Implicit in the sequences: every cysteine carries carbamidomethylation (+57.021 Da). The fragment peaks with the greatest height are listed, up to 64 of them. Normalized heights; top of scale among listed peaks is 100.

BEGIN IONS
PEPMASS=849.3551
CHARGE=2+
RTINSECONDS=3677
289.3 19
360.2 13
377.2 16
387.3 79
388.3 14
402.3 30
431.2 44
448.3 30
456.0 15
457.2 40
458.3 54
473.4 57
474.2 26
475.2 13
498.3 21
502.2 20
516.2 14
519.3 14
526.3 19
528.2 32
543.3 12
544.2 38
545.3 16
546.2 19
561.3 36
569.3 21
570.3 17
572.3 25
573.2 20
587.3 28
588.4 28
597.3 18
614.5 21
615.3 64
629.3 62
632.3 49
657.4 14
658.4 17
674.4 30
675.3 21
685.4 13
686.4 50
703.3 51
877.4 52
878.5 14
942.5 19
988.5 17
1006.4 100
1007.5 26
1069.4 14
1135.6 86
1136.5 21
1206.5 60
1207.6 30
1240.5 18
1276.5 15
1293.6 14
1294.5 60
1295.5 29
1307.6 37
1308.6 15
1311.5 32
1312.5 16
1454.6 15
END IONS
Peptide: QDFTAEEM(+15.99)TGNAPDR
Confidence in the match: 0.99
Mods: oxidation on M8; Elemental formula: C68H104N20O29S; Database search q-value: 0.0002; Source protein: Aspartyl/glutamyl-tRNA(Asn/Gln) amidotransferase subunit C (gatC, Q6MRL8); Stretches of unproven order: Q1-D2, M8-T9, P13-R15
Marked peaks: y3 = 387.3, y3 isotope = 388.3, y4 = 458.3, b5-NH3 = 546.2, y5 = 572.3, y6 = 629.3, b6-H2O = 674.4, y8 = 877.4, y8 isotope = 878.5, y9-H2O = 988.5, y9 = 1006.4, y9 isotope = 1007.5, b9 = 1069.4, y10 = 1135.6, y10 isotope = 1136.5, y11 = 1206.5, y11 isotope = 1207.6, b11 = 1240.5, b12-H2O = 1293.6, b12-NH3 = 1294.5, b12-NH3 isotope = 1295.5, y12 = 1307.6, y12 isotope = 1308.6, b12 = 1311.5, b12 isotope = 1312.5, y13 = 1454.6

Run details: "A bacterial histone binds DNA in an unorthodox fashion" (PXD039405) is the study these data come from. The sample: organism: Bdellovibrio bacteriovorus; material: cells; extract: sucrose gradient top fraction (soluble cytosolic proteins); method: LTQ Orbitrap Velos, CID, 120 min stepped gradient. The protease used was trypsin. The technique used to fragment the peptides was CID. The fragment scans are low resolution (about ±0.5 m/z).